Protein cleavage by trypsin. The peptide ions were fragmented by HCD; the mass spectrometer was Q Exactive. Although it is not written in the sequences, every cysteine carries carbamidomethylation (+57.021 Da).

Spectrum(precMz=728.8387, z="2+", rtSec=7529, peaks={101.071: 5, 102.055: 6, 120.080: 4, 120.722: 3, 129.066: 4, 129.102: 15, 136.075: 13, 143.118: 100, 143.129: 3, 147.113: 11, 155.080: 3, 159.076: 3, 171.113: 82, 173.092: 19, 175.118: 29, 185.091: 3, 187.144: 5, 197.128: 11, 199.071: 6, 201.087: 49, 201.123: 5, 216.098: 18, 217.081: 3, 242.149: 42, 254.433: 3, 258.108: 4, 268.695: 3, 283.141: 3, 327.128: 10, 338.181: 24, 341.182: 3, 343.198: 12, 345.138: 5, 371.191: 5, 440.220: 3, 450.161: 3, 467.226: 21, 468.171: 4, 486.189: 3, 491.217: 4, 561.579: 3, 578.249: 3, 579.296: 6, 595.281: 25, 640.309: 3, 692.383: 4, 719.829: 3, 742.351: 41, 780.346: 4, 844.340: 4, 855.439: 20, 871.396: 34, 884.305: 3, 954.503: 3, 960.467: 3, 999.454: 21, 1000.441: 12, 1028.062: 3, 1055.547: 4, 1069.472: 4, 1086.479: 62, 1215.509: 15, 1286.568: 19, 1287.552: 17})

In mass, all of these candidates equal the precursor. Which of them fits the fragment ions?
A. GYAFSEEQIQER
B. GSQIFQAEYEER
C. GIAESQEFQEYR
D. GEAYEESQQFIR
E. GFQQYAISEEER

C, i.e. GIAESQEFQEYR. Matched ions (b and y): 1 for A, 1 for B, 13 for C, 2 for D and 1 for E.

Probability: 99%
Fragment assignments: 101.07 [imm(Q)], 102.06 [imm(E)], 120.08 [imm(F)], 136.08 [imm(Y)], 143.12 [a2], 171.11 [b2], 173.09 [int AE-CO], 175.12 [y1], 199.07 [int ES-H2O], 201.09 [int AE], 216.10 [int SQ], 217.08 [int ES], 242.15 [b3], 258.11 [int QE], 327.13 [int ESQ-H2O], 338.18 [y2], 343.20 [a4], 345.14 [int ESQ], 371.19 [b4], 467.23 [y3], 491.22 [y7-H2O++], 578.25 [y4-NH3], 595.28 [y4], 719.83 [parent-H2O++], 742.35 [y5], 871.40 [y6], 999.45 [y7], 1086.48 [y8], 1215.51 [y9], 1286.57 [y10]